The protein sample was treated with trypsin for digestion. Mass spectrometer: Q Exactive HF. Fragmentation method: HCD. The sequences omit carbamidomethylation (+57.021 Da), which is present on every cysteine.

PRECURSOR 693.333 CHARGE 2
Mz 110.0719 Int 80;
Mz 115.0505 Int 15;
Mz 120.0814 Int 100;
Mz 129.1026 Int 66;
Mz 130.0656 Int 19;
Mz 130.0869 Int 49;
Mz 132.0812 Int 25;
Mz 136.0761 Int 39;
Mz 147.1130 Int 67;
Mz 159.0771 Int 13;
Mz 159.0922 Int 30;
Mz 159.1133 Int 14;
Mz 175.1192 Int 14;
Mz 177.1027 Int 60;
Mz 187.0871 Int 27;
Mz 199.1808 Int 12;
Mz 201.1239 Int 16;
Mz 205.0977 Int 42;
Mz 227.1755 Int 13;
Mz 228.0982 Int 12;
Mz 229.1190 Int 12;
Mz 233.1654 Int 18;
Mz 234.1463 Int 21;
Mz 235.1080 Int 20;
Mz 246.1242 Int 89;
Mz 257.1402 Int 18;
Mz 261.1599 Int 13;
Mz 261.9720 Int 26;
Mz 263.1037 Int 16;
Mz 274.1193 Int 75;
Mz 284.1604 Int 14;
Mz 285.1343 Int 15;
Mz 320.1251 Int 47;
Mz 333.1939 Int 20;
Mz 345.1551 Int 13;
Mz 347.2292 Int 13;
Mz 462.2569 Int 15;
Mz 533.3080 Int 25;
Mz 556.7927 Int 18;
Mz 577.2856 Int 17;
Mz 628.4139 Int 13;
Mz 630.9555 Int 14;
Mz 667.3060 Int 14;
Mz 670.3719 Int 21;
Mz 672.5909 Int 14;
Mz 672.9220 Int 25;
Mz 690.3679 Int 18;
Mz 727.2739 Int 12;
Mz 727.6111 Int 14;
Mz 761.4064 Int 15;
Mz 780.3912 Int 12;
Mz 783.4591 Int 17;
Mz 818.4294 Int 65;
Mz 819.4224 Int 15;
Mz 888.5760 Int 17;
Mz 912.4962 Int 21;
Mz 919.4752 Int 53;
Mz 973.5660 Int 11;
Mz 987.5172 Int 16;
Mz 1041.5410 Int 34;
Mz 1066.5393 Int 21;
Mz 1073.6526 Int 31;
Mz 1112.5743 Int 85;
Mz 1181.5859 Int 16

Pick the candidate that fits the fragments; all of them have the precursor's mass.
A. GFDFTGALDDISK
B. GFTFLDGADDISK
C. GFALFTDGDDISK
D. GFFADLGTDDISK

A, which is GFDFTGALDDISK.

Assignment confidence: 99%
Identified fragments:
120.08,imm(F)
129.10,y(1)-H2O
130.09,y(1)-NH3
147.11,y(1)
177.10,a(2)
187.09,b(2)-H2O
205.10,b(2)
234.15,y(2)
320.13,b(3)
347.23,y(3)
462.26,y(4)
577.29,y(5)
690.37,y(6)
761.41,y(7)
818.43,y(8)
919.48,y(9)
1066.54,y(10)